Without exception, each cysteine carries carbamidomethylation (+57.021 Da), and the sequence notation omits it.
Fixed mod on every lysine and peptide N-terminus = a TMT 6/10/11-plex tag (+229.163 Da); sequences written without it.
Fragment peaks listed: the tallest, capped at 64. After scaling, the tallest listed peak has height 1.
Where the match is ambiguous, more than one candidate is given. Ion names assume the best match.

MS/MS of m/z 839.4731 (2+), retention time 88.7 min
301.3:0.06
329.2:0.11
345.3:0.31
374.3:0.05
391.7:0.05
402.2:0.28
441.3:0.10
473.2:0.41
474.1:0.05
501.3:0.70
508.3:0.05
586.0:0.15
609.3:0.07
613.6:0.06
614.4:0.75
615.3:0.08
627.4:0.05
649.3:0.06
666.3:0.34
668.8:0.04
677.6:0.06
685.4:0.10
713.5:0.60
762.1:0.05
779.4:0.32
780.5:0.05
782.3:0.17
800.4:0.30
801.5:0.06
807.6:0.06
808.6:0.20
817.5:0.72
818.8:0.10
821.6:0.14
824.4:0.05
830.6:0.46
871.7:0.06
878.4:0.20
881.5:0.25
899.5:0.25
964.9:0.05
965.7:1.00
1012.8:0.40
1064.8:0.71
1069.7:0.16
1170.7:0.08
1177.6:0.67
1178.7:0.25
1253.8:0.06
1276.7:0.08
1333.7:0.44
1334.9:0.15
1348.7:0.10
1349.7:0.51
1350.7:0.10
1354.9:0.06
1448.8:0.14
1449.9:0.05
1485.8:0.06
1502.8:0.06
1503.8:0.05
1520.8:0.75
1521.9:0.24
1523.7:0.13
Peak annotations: 345.3: b1; 374.3: a2; 402.2: b2; 473.2: a3; 501.3: b3; 508.3: y4; 609.3: y5; 614.4: b4; 615.3: b4 13C; 649.3: y6-NH3; 666.3: y6; 685.4: a5; 713.5: b5; 779.4: y7; 780.5: y7 13C; 782.3: b6-H2O; 800.4: b6; 801.5: b6 13C; 830.6: precursor-H2O++; 871.7: a7; 878.4: y8; 881.5: b7-H2O; 899.5: b7; 965.7: y9; 1012.8: b8; 1064.8: y10; 1069.7: b9; 1170.7: b10; 1177.6: y11; 1178.7: y11 13C; 1253.8: b11-H2O; 1276.7: y12; 1333.7: y13; 1334.9: y13 13C; 1354.9: b12-H2O; 1485.8: b13-H2O
Best match: N(deam)GVLVSVLGTTTMR
Probability correct: 99%
Calculated mass: 1676.9334 Da | Explained intensity: 70% | Bonds covered: 10 of 13 | From protein: Mucin-5B (MUC5B, Q9HC84) | Protein positions: 5174-5187 | Residues the ladder does not order: T11-R14

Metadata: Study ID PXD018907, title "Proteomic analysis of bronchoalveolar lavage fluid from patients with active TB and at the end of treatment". Material from Homo sapiens was analysed. Experimental condition: material: bronchoalveolar lavage fluid supernatant; mixed groups: active TB pretreatment and end of treatment in one TMT set; extract: albumin and IgG depleted, C18 StageTip fractionated peptides; fraction: fraction 8. Cleavage enzyme: trypsin. These are CID spectra acquired on Orbitrap Fusion Lumos. Low-resolution MS/MS; allow 0.5 m/z on fragment masses.